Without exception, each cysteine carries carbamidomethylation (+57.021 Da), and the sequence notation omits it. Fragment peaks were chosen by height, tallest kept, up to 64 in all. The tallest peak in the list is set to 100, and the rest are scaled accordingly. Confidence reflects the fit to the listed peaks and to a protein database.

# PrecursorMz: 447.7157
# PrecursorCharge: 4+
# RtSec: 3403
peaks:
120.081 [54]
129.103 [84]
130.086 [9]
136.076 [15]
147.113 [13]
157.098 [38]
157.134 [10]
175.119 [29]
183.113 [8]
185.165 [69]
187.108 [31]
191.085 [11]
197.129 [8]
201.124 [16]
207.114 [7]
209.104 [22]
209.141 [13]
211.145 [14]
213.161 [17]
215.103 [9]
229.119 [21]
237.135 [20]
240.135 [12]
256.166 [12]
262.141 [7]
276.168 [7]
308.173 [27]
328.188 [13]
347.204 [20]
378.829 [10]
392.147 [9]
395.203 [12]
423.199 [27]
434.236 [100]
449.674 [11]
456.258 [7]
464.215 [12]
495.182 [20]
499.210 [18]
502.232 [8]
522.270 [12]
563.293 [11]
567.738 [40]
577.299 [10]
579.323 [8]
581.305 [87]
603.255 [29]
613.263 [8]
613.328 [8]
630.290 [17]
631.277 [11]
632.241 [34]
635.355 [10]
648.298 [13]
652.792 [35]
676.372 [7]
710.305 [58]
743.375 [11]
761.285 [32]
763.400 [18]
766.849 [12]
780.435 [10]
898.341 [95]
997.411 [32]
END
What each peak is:
175.119 y1+ +R
495.182 y3+ +CC
632.241 y4+ +H
761.285 y5+ +E
898.341 y6+ +H
449.674 y6++
997.411 y7+ +V
499.210 y7++
567.738 y8++ +H
378.829 y8+++
603.255 y9++ +A
652.792 y10++ +V
710.305 y11++ +D
766.849 y12++ +L
157.098 b1+ +(carb)-L
256.166 b2+ +V
129.103 a1+
185.165 internal-VL-CO
187.108 internal-DV-CO
201.124 internal-LD-CO
209.104 internal-AH
209.141 internal-HV-CO
213.161 internal-VL
215.103 internal-DV
229.119 internal-LD
237.135 internal-HV
308.173 internal-VAH
328.188 internal-VLD
423.199 internal-DVAH
Possible sequences:
#1 (carb)-LVLDVAHVHEHCCR | confident, 99%
Modified residues: carbamylation on the N-terminus | Calculated mass: 1786.8355 Da | Cleavages seen: 12 of 13 | Measured neutral mass: 1786.834 Da | Order taken from the database: none

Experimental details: Organism of origin: Homo sapiens. Sample conditions: clinical group: histologically normal; time: fetal; material: heart; extract: basic reversed-phase peptide fractionation; method: basic reversed-phase fractionation, LTQ Orbitrap Elite; fraction: 05. Peptides were produced with trypsin as the protease. How were the ions fragmented? By HCD.